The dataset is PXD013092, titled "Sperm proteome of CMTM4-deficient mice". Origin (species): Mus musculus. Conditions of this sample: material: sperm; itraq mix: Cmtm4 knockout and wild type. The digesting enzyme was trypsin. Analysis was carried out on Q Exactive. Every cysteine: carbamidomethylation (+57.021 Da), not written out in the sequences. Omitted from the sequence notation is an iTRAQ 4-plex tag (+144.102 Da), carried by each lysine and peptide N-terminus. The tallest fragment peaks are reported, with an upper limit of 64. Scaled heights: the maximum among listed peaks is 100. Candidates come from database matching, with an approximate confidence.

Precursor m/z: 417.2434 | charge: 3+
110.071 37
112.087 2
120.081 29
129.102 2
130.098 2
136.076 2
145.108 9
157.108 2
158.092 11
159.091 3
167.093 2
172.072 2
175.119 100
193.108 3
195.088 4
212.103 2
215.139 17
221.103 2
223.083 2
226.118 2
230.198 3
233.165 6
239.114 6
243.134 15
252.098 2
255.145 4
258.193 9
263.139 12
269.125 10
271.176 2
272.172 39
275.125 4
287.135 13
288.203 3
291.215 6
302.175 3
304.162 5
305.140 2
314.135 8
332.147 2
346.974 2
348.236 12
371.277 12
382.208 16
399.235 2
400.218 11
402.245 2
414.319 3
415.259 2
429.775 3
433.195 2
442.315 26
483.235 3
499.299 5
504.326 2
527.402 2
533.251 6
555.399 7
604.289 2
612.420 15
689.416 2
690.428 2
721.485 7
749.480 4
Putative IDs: {"LLALGHHTPF": "very strong, 99%"}
PTMs: only the fixed ones; Chemical formula: C57[13C]3H92N15[15N]O13; Calculated monoisotopic mass: 1248.7101 Da; Error: -1.4 ppm; Matched intensity: 34%; Cleavages seen: 7 of 9; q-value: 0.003; Specificity: one end was not made by the enzyme; Order not shown by the fragments: H7-T8, P9-F10
Fragment assignments: 263.139 is y2; 258.193 is b1; 371.277 is b2; 442.315 is b3; 555.399 is b4; 612.420 is b5; 749.480 is b6; 483.235 is y4-H2O; 230.198 is a1; 414.319 is a3; 527.402 is a4; 721.485 is a6; 332.147 is int. GHH; 433.195 is int. GHHT; 110.071 is immonium H; 120.081 is immonium F; 145.108 is intact tag